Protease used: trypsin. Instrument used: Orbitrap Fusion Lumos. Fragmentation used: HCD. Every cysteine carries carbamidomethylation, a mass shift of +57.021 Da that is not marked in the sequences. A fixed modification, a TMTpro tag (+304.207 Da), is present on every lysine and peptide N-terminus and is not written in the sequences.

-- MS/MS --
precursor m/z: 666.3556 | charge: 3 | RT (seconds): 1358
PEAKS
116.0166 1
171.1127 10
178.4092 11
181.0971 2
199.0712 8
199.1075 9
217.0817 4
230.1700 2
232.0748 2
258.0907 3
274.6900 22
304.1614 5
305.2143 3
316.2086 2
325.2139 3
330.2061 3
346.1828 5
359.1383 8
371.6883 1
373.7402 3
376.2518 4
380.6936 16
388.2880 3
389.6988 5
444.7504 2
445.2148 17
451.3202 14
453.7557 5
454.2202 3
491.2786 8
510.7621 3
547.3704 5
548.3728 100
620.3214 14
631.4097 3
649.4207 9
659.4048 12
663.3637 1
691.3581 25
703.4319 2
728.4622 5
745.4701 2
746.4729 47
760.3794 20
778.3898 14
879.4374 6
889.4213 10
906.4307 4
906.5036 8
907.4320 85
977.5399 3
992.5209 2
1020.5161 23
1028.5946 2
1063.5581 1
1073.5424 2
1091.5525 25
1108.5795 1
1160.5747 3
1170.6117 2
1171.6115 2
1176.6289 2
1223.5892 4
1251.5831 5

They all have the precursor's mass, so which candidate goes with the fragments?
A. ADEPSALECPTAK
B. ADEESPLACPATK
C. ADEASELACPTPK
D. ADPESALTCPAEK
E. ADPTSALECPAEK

C
Matched b and y fragment ions: 4 for A, 4 for B, 19 for C, 3 for D and 3 for E.

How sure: 99%
Peak labels:
PT-CO internal	171.1127
PT-H2O internal	181.0971
SE-H2O internal	199.0712
PT internal	199.1075
SE internal	217.0817
AC internal	232.0748
CP internal	258.0907
y2²⁺	274.6900
tag ion	305.2143
y3-H2O²⁺	316.2086
y3²⁺	325.2139
CPT internal	359.1383
y4²⁺	373.7402
b1	376.2518
y5-H2O²⁺	444.7504
y1	451.3202
y5²⁺	453.7557
b2	491.2786
y2	548.3728
b3	620.3214
y3-H2O	631.4097
y3	649.4207
a4	663.3637
b4	691.3581
y4-H2O	728.4622
y4	746.4729
b5-H2O	760.3794
b5	778.3898
a6	879.4374
b6-H2O	889.4213
y5	906.5036
b6	907.4320
y6	977.5399
a7	992.5209
b7	1020.5161
a8	1063.5581
b8-H2O	1073.5424
b8	1091.5525
a9	1223.5892
b9	1251.5831